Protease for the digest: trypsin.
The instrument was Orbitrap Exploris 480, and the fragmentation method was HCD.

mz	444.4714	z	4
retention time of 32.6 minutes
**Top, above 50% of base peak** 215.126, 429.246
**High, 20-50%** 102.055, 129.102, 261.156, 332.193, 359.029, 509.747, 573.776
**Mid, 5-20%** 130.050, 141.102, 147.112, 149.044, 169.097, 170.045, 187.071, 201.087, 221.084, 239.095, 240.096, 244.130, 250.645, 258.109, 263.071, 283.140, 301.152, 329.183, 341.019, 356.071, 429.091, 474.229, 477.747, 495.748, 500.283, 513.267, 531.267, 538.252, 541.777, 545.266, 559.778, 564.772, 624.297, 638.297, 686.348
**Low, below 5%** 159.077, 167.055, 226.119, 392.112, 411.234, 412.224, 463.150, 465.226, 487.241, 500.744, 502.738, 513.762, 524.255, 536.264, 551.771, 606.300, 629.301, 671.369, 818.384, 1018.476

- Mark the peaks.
  147.11 y1, 261.16 y2, 332.19 y3, 429.25 y4, 215.13 y4++, 500.28 y5, 250.65 y5++, 686.35 y7, 329.18 b3, 671.37 b6, 474.23 b8++, 509.75 b9++, 545.27 b10++, 573.78 b11++, 638.30 b12++, 129.10 y1-H2O, 244.13 y2-NH3, 411.23 y4-H2O, 465.23 b8-H2O++, 500.74 b9-H2O++, 536.26 b10-H2O++, 564.77 b11-H2O++, 141.10 int. AP-CO, 159.08 int. GE-CO, 169.10 int. AP, 187.07 int. GE, 201.09 int. AE, 240.10 int. AGE-H2O, 258.11 int. AGE, 263.07 int. DM[Oxidation], 283.14 int. PAN, 392.11 int. DM[Oxidation]E, 463.15 int. DM[Oxidation]EA, 102.06 immonium E

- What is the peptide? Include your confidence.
  1) KAEKVDM[Oxidation]EAAGEAPANK	confident, 99%

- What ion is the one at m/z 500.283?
  The ion y5 accounts for m/z 500.283: the last 5 residues (APANK), charge 1+.

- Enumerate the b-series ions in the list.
  b3, b6, b8, b9, b10, b11 and b12.

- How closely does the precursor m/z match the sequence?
  We calculate m/z 444.4715, so the error is -0.1 ppm.

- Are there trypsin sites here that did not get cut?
  2 found, after K1 and K4.